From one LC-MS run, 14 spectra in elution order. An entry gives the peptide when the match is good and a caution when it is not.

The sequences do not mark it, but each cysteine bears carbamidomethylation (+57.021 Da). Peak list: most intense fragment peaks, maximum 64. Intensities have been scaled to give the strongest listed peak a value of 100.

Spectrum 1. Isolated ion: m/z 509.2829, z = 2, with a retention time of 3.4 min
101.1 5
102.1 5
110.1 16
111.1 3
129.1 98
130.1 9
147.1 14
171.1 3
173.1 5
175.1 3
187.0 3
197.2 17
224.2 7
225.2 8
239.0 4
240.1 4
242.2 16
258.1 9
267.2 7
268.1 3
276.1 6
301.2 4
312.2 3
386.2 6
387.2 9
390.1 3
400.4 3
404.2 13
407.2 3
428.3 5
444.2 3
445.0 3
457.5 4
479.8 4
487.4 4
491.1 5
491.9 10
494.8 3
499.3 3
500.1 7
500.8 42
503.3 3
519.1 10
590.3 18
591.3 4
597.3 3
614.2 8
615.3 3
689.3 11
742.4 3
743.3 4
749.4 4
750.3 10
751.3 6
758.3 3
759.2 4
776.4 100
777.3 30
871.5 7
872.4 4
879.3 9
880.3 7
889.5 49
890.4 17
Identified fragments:
- 101.1: a1
- 129.1: y1-H2O
- 147.1: y1
- 224.2: b2-H2O
- 225.2: b2-NH3
- 242.2: b2
- 258.1: y2-NH3
- 301.2: a3
- 312.2: b3-NH3
- 503.3: y4
- 689.3: y6
- 743.3: b7
- 758.3: y7-H2O
- 776.4: y7
- 777.3: y7 iso1
- 889.5: y8
- 890.4: y8 iso1
First choice: QLSADDLKK - 95%
Peptide ends: one end was not made by the enzyme

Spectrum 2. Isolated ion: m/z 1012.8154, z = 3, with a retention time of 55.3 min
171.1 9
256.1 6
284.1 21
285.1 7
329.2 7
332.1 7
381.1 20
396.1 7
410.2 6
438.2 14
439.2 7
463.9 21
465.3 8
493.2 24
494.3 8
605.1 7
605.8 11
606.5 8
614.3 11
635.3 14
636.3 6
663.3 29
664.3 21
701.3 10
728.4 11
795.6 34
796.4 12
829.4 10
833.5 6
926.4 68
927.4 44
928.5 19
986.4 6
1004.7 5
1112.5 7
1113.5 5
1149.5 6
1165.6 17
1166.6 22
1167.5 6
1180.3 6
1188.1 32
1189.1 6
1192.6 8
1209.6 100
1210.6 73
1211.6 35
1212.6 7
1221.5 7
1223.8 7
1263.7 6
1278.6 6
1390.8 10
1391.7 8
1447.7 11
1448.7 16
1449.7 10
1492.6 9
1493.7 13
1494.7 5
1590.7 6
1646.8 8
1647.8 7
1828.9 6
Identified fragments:
- 171.1: b2
- 256.1: a3
- 284.1: b3
- 329.2: y3
- 332.1: b8^2
- 410.2: a5
- 438.2: b5
- 463.9: y10^2
- 614.3: y6
- 635.3: a8
- 663.3: b8
- 701.3: y7
- 795.6: y17^2
- 829.4: y9
- 833.5: b10
- 926.4: y10
- 927.4: y10 iso1
- 1112.5: y12
- 1113.5: y12 iso1
- 1192.6: y13-NH3
- 1209.6: y13
- 1210.6: y13 iso1
- 1390.8: b15
- 1391.7: b15 iso1
- 1447.7: b16
- 1492.6: y16
- 1646.8: y18
- 1647.8: y18 iso1
First choice: GLP[Oxidation]GPPGAP[Oxidation]GPQGFQGPPGEPGEPGASGPMGPR - 35%

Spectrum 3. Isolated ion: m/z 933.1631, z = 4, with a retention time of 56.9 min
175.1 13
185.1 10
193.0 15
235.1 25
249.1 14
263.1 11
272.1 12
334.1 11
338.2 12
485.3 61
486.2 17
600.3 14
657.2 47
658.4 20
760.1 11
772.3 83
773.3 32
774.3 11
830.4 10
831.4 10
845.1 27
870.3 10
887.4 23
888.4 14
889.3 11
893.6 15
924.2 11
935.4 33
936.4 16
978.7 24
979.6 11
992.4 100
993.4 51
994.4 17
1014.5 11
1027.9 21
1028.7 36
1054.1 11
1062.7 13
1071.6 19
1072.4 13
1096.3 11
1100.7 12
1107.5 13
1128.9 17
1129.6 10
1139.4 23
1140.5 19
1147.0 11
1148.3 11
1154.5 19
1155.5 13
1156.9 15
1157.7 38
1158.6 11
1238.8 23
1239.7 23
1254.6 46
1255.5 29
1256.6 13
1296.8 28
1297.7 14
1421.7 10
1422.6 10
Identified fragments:
- 175.1: y1
- 338.2: y2
- 485.3: y3
- 486.2: y3 iso1
- 600.3: y4
- 657.2: y5
- 658.4: y5 iso1
- 760.1: b17^2
- 772.3: y6
- 773.3: y6 iso1
- 830.4: b9
- 887.4: b10
- 888.4: b10 iso1
- 893.6: b20^2
- 935.4: y7
- 936.4: y7 iso1
- 978.7: b22^2
- 992.4: y8
- 993.4: y8 iso1
- 1027.9: b23^2
- 1062.7: b24-H2O^2
- 1071.6: b24^2
- 1139.4: y9
- 1140.5: y9 iso1
- 1154.5: b13
- 1155.5: b13 iso1
- 1238.8: b28^2
- 1254.6: y10
- 1255.5: y10 iso1
- 1421.7: b16
- 1422.6: b16 iso1
First choice: GPQGHQGPAGPP[Oxidation]GPP[Oxidation]GPPGP[Oxidation]P[Oxidation]GVSGGGYDFGYDGDFYR - 30%; or GPQGHQGPAGPP[Oxidation]GP[Oxidation]P[Oxidation]GPPGPP[Oxidation]GVSGGGYDFGYDGDFYR - 20%; or GPQGHQGPAGPPGP[Oxidation]P[Oxidation]GPP[Oxidation]GPP[Oxidation]GVSGGGYDFGYDGDFYR - 10%
Localization is not certain.

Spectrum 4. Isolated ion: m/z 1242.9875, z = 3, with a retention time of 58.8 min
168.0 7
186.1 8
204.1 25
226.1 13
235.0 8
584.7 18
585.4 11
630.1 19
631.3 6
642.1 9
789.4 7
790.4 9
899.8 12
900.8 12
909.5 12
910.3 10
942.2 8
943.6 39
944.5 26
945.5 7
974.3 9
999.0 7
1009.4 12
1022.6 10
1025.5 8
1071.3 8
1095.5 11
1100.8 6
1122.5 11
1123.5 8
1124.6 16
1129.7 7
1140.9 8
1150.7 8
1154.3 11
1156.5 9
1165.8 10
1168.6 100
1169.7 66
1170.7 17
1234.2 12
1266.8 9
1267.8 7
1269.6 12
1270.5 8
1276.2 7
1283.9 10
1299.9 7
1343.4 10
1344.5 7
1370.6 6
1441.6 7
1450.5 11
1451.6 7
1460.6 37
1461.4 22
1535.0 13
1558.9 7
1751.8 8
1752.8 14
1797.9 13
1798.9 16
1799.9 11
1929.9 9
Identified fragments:
- 584.7: y11^2
- 790.4: y24^3 or b8-NH3
- 899.8: y18^2 or b18-H2O^2
- 943.6: y9
- 944.5: y9 iso1
- 1100.8: b22^2
- 1156.5: b35^3
- 1168.6: y11
- 1169.7: y11 iso1
- 1283.9: y12
- 1299.9: y26^2
- 1343.4: y27^2
- 1460.6: y29^2
- 1797.9: y18
- 1798.9: y18 iso1
First choice: GTSSTLLFPHSTQLSGSNLPSSTAADPKPGLTSEVLK as its M+1 isotope - 45%; or GTSSTLLFPHSTQLSGSN[Deamidated]LPSSTAADPKPGLTSEVLK - 25%; or GTSSTLLFPHSTQ[Deamidated]LSGSNLPSSTAADPKPGLTSEVLK - 10%
Either deamidation, or the instrument picked a heavier isotope.

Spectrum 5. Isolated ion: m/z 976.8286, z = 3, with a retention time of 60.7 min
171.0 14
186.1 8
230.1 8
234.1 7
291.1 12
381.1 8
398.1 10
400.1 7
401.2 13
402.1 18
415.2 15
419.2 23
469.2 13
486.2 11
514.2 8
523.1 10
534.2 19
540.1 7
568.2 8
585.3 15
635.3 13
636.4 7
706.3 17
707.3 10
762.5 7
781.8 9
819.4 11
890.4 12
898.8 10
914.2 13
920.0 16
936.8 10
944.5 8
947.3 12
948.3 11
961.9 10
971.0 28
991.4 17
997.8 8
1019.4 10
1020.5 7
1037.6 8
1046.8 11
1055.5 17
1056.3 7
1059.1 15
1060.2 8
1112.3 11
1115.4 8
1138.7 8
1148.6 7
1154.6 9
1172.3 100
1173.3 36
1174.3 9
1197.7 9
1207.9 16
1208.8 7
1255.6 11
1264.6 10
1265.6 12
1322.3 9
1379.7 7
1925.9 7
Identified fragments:
- 171.0: b2
- 234.1: y2
- 291.1: y3
- 400.1: b4
- 401.2: y4-H2O
- 402.1: y4-NH3
- 419.2: y4
- 486.2: a5
- 514.2: b5
- 534.2: y5
- 568.2: b6-NH3
- 585.3: b6
- 635.3: y6
- 636.4: y6 iso1
- 706.3: y7
- 707.3: y7 iso1
- 781.8: y22^3
- 819.4: y8
- 890.4: y9
- 898.8: y17^2 or b26^3
- 920.0: y26^3
- 1019.4: b10 or b19^2
- 1037.6: y10
- 1055.5: b20^2
- 1059.1: y20^2
- 1172.3: y22^2
- 1197.7: b23^2
- 1207.9: y23^2
- 1255.6: b24^2 or y24-H2O^2
- 1264.6: y24^2
- 1322.3: y25^2
- 1379.7: y26^2
First choice: VANDNAPEHALRPGFLSTFALATDQGSK as its M+1 isotope - 90%

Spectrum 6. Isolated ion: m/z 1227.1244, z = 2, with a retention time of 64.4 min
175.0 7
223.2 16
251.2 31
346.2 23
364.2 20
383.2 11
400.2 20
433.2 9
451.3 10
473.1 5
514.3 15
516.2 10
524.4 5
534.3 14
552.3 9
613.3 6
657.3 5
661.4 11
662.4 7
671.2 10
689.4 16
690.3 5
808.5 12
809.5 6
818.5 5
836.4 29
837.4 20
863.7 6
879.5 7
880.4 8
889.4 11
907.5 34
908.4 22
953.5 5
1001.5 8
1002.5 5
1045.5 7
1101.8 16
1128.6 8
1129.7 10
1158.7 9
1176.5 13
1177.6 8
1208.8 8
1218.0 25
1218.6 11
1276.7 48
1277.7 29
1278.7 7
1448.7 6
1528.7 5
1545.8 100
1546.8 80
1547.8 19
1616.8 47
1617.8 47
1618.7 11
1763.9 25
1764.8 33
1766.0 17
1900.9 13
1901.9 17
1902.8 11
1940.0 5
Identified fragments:
- 175.0: y1
- 223.2: a2
- 251.2: b2
- 346.2: b3-H2O
- 364.2: b3
- 383.2: y3-NH3
- 400.2: y3
- 433.2: b4-H2O
- 451.3: b4
- 514.3: y4
- 524.4: a5
- 534.3: b5-H2O
- 552.3: b5
- 613.3: y5
- 661.4: a6
- 671.2: b6-H2O
- 689.4: b6
- 690.3: b6 iso1
- 808.5: a7
- 818.5: b7-H2O
- 836.4: b7
- 837.4: b7 iso1
- 879.5: a8
- 889.4: b8-H2O
- 907.5: b8
- 908.4: b8 iso1
- 1001.5: y9
- 1002.5: y9 iso1
- 1045.5: y19^2
- 1101.8: y20^2
- 1129.7: y10
- 1176.5: b11
- 1177.6: b11 iso1
- 1276.7: y11
- 1277.7: y11 iso1
- 1448.7: y13
- 1528.7: y14-NH3
- 1545.8: y14
- 1546.8: y14 iso1
- 1616.8: y15
- 1617.8: y15 iso1
- 1763.9: y16
- 1764.8: y16 iso1
- 1900.9: y17
- 1901.9: y17 iso1
First choice: HLISTHFAPGDFQGFALVNPQR as its M+1 isotope - 80%; or HLISTHFAPGDFQ[Deamidated]GFALVNPQR - 5%
Either deamidation, or the instrument picked a heavier isotope.

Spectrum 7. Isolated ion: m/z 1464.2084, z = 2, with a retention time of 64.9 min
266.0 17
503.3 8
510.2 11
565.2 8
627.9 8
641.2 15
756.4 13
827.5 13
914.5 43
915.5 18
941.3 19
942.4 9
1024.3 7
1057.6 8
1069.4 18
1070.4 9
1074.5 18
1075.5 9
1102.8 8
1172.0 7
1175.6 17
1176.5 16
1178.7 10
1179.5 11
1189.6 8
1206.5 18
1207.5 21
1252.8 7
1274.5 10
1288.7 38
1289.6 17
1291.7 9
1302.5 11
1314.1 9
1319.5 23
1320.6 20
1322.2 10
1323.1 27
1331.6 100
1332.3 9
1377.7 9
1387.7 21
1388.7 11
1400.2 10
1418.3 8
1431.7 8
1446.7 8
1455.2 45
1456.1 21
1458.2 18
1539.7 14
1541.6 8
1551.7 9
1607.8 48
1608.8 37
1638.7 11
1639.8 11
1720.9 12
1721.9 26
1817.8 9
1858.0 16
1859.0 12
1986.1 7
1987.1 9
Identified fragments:
- 266.0: b3
- 503.3: y5
- 510.2: b5
- 641.2: b6
- 827.5: b7
- 914.5: y9
- 915.5: y9 iso1
- 942.4: b8
- 1057.6: y10-NH3
- 1070.4: b9
- 1074.5: y10
- 1075.5: y10 iso1
- 1175.6: y11
- 1176.5: y11 iso1
- 1179.5: a10
- 1189.6: b10-H2O
- 1207.5: b10
- 1288.7: y12
- 1289.6: y12 iso1
- 1302.5: b11-H2O
- 1320.6: b11
- 1331.6: y23^2
- 1377.7: b12
- 1387.7: y13
- 1388.7: y13 iso1
- 1400.2: y24^2
- 1455.2: prec-H2O^2
- 1607.8: y15
- 1608.8: y15 iso1
- 1720.9: y16
- 1858.0: y17
- 1859.0: y17 iso1
- 1986.1: y18
- 1987.1: y18 iso1
First choice: AGHPFMWN[Deamidated]QHLGYVLTCPSNLGTGLR - 25%; or AGHPFMWNQHLGYVLTCPSN[Deamidated]LGTGLR - 20%; or AGHPFMWNQ[Deamidated]HLGYVLTCPSNLGTGLR - 15%
Localization is not certain.

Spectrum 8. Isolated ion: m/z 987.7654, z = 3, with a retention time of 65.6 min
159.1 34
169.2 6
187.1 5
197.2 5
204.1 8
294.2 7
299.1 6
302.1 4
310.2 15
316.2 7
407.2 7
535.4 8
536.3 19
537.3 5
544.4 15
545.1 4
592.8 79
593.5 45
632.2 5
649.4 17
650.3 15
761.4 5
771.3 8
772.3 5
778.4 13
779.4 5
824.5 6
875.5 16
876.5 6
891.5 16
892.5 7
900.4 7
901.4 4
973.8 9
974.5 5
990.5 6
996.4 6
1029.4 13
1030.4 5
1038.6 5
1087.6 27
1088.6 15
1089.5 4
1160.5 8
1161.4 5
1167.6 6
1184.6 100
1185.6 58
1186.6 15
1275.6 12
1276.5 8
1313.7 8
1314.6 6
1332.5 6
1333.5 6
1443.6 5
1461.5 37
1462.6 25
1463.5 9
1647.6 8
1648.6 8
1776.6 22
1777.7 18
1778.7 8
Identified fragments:
- 159.1: imm. W
- 310.2: y2
- 536.3: y4
- 537.3: y4 iso1
- 544.4: y9^2
- 592.8: y10^2
- 632.2: y5-H2O
- 650.3: y5
- 761.4: y6-NH3
- 771.3: b6
- 772.3: b6 iso1
- 778.4: y6
- 779.4: y6 iso1
- 824.5: b13^2
- 891.5: y7
- 892.5: y7 iso1
- 900.4: b7
- 901.4: b7 iso1
- 990.5: y8
- 1029.4: b8
- 1030.4: b8 iso1
- 1087.6: y9
- 1088.6: y9 iso1
- 1160.5: b9
- 1161.4: b9 iso1
- 1167.6: y10-NH3
- 1184.6: y10
- 1185.6: y10 iso1
- 1275.6: b10
- 1276.5: b10 iso1
- 1313.7: y11
- 1314.6: y11 iso1
- 1332.5: b11
- 1333.5: b11 iso1
- 1443.6: b12-H2O
- 1461.5: b12
- 1462.6: b12 iso1
- 1647.6: b13
- 1648.6: b13 iso1
- 1776.6: b14
- 1777.7: b14 iso1
First choice: KPEDWDEEMDGEWEPPVIQNPEYK as its M+1 isotope - 70%

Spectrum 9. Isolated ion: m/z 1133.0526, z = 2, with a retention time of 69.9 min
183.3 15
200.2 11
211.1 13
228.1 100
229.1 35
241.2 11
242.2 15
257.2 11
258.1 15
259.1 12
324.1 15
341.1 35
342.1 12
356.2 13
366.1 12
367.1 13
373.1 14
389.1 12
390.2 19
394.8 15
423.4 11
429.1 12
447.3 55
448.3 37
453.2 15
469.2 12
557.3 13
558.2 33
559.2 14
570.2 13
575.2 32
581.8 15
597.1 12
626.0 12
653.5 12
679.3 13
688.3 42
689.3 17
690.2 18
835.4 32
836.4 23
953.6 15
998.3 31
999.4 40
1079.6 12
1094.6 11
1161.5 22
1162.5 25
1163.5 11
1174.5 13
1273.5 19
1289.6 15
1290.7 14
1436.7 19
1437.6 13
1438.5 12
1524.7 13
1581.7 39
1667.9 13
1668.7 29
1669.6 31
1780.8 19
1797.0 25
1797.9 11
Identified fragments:
- 200.2: a2
- 211.1: b2-NH3
- 228.1: b2
- 258.1: y2-H2O
- 324.1: b3-NH3
- 341.1: b3
- 373.1: y3-NH3
- 390.2: y3
- 429.1: y4-H2O
- 447.3: y4
- 469.2: b4
- 557.3: y5-H2O
- 558.2: y5-NH3
- 559.2: y5-NH3 iso1
- 575.2: y5
- 688.3: y6
- 689.3: y6 iso1
- 835.4: y7
- 998.3: y8
- 1161.5: y9
- 1273.5: y10-NH3
- 1437.6: y11
- 1438.5: y11 iso1
- 1524.7: y12
- 1581.7: y13
- 1668.7: y14
- 1669.6: y14 iso1
First choice: LNLQQSGSFQ[Deamidated]YYFLQGNEK - 45%; or LNLQQSGSFQYYFLQGNEK as its M+1 isotope - 20%
Either deamidation, or the instrument picked a heavier isotope.

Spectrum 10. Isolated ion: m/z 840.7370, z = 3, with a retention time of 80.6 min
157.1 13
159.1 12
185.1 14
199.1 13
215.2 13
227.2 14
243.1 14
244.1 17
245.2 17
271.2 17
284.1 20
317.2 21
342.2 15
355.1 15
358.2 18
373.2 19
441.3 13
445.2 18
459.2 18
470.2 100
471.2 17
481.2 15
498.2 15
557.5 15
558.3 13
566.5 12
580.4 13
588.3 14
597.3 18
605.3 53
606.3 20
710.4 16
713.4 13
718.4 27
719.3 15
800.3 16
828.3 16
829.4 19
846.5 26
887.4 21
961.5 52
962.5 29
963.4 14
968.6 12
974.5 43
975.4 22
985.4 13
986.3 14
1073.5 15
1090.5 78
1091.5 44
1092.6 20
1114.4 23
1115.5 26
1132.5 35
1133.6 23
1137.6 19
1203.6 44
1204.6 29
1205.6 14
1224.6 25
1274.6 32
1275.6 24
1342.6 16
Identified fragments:
- 284.1: b2-NH3
- 317.2: y3
- 445.2: y4
- 481.2: y8^2
- 588.3: y5-NH3
- 605.3: y5
- 606.3: y5 iso1
- 718.4: y6
- 719.3: y6 iso1
- 846.5: y7
- 961.5: y8
- 962.5: y8 iso1
- 985.4: b9-H2O
- 1073.5: y9-NH3
- 1090.5: y9
- 1091.5: y9 iso1
- 1114.4: b10-H2O
- 1115.5: b10-NH3
- 1132.5: b10
- 1133.6: b10 iso1
- 1203.6: y10
- 1204.6: y10 iso1
- 1274.6: y11
- 1275.6: y11 iso1
First choice: WNTDNTLGTEIAIEDQICQGLK as its M+1 isotope - 45%; or WNTDN[Deamidated]TLGTEIAIEDQICQGLK - 25%

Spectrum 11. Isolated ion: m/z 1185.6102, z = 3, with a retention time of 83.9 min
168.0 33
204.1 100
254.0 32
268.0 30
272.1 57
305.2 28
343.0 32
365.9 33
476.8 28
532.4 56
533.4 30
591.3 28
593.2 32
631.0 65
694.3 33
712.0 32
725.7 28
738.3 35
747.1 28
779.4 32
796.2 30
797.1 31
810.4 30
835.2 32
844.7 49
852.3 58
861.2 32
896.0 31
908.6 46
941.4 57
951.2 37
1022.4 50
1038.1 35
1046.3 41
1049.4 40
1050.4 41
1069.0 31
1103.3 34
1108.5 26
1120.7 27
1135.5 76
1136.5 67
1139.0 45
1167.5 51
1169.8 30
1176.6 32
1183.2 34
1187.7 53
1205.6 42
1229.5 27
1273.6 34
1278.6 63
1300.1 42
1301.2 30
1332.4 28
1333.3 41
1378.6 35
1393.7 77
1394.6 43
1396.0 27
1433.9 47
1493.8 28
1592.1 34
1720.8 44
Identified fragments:
- 204.1: y2
- 272.1: b3
- 305.2: y3
- 532.4: y6
- 747.1: y15^2
- 810.4: b16^2
- 861.2: y17^2 or b17^2
- 1022.4: y10
- 1046.3: b31^3
- 1049.4: y20^2
- 1139.0: b22^2
- 1205.6: b12
- 1278.6: y13
- 1332.4: b26^2
- 1393.7: y14
- 1394.6: y14 iso1
- 1592.1: y31^2
- 1720.8: y17 or b17
First choice: ASIVPSTHHSTSPPGYTILDVDANAMLFVGGLTGK as its M+1 isotope - 90%

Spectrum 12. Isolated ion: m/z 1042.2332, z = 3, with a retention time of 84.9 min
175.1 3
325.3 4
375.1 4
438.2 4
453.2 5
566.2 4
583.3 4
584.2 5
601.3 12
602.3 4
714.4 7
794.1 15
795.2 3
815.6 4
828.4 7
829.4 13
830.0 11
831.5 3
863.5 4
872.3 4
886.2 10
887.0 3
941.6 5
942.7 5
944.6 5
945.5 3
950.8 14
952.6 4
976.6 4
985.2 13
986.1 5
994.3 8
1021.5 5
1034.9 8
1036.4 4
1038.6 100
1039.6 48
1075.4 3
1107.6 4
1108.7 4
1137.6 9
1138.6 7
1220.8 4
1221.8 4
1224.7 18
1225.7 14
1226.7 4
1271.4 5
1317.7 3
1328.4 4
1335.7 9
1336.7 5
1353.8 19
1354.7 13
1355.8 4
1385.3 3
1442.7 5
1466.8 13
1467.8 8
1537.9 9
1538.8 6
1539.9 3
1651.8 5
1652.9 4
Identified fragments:
- 175.1: y1
- 375.1: y3
- 453.2: b4-NH3
- 566.2: b5-NH3
- 584.2: y5-NH3
- 601.3: y5
- 602.3: y5 iso1
- 714.4: y6
- 794.1: b13^2
- 828.4: y7
- 829.4: b14^2
- 831.5: b7
- 886.2: b15^2 or y16-H2O^2
- 944.6: b8
- 945.5: b8 iso1
- 950.8: b16^2
- 952.6: y17^2
- 985.2: b17-H2O^2
- 994.3: b17^2
- 1021.5: y9-NH3
- 1038.6: y9
- 1039.6: y9 iso1
- 1107.6: b9
- 1137.6: y10
- 1138.6: y10 iso1
- 1224.7: y11
- 1225.7: y11 iso1
- 1271.4: y22^2
- 1317.7: b11-H2O
- 1335.7: b11
- 1353.8: y12
- 1354.7: y12 iso1
- 1466.8: y13
- 1467.8: y13 iso1
- 1537.9: y14
- 1538.8: y14 iso1
- 1651.8: y15
- 1652.9: y15 iso1
First choice: KLNNLTFLYLDHNALESVPLNLPESLR as its M+1 isotope - 75%; or KLNNLTFLYLDHN[Deamidated]ALESVPLNLPESLR - 10%
Either deamidation, or the instrument picked a heavier isotope.

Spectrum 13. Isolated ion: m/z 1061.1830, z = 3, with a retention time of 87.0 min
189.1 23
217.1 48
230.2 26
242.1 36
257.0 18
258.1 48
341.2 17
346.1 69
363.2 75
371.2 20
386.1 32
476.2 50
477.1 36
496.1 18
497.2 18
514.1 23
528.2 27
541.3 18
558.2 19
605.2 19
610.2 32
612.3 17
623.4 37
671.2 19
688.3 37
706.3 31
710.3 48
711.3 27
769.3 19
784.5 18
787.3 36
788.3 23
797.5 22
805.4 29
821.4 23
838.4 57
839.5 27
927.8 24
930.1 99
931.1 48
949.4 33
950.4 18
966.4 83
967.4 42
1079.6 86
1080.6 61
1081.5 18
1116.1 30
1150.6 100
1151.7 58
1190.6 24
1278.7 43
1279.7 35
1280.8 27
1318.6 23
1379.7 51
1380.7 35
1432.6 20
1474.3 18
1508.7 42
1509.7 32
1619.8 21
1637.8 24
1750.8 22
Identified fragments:
- 189.1: a2
- 217.1: b2
- 346.1: b3
- 363.2: y3
- 476.2: y4
- 605.2: b5
- 623.4: y5
- 688.3: b6-H2O
- 706.3: b6
- 710.3: y6
- 711.3: y6 iso1
- 787.3: b7-H2O
- 805.4: b7
- 821.4: y7-NH3
- 838.4: y7
- 839.5: y7 iso1
- 949.4: y8-NH3
- 950.4: y8-NH3 iso1
- 966.4: y8
- 967.4: y8 iso1
- 1079.6: y9
- 1080.6: y9 iso1
- 1150.6: y10
- 1151.7: y10 iso1
- 1190.6: b10
- 1278.7: y11
- 1318.6: b11
- 1379.7: y12
- 1380.7: y12 iso1
- 1508.7: y13
- 1509.7: y13 iso1
- 1619.8: y14-NH3
First choice: SEEMQTVQQEQLLQETQALQQSFLSEK as its M+1 isotope - 50%; or SEEMQTVQQEQLLQ[Deamidated]ETQALQQSFLSEK - 10%; or SEEMQTVQQEQLLQETQALQ[Deamidated]QSFLSEK - 10%; or SEEMQTVQQEQLLQETQ[Deamidated]ALQQSFLSEK - 5%

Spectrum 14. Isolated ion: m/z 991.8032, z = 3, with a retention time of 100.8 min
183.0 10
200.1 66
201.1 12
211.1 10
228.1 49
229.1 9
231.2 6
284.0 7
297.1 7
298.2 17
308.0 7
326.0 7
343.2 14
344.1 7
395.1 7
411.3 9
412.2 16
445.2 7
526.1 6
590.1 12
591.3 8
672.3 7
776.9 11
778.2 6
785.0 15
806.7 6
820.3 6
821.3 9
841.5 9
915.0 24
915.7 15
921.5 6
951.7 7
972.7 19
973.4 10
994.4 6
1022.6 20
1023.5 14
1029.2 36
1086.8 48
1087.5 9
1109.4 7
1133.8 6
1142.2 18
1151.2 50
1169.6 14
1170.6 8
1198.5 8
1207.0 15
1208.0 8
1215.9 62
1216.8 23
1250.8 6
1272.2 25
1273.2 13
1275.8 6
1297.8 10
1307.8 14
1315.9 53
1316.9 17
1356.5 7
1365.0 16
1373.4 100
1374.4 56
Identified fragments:
- 200.1: a2
- 211.1: b2-NH3
- 228.1: b2
- 343.2: b3
- 412.2: b4-H2O
- 526.1: b5-NH3
- 590.1: y5
- 672.3: b6
- 785.0: y13^2
- 820.3: y7
- 841.5: y14^2
- 915.0: y15^2
- 921.5: y8
- 972.7: y16^2
- 1022.6: y9
- 1023.5: y9 iso1
- 1029.2: y17^2
- 1086.8: y18^2
- 1142.2: y19-H2O^2
- 1151.2: y19^2
- 1169.6: y10
- 1170.6: y10 iso1
- 1215.9: y20^2
- 1272.2: y21^2
- 1297.8: y11
- 1315.9: y22^2
- 1373.4: y23^2
First choice: NLDSLEEDLDFLRDQFTTTEVNMAR as its M+1 isotope - 90%

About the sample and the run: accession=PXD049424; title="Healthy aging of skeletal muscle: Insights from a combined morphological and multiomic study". The sample was sourced from Homo sapiens. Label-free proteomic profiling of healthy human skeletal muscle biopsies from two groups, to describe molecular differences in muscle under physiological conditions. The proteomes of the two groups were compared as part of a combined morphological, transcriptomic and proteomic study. Experimental condition: material: skeletal muscle biopsy; clinical group: healthy (no neuromuscular disorder); extract: whole tissue protein lysate, tryptic digest. The peptides result from digestion with trypsin. How were the spectra acquired? On Orbitrap Fusion Lumos, using HCD. The fragment scans are low resolution (about ±0.5 m/z).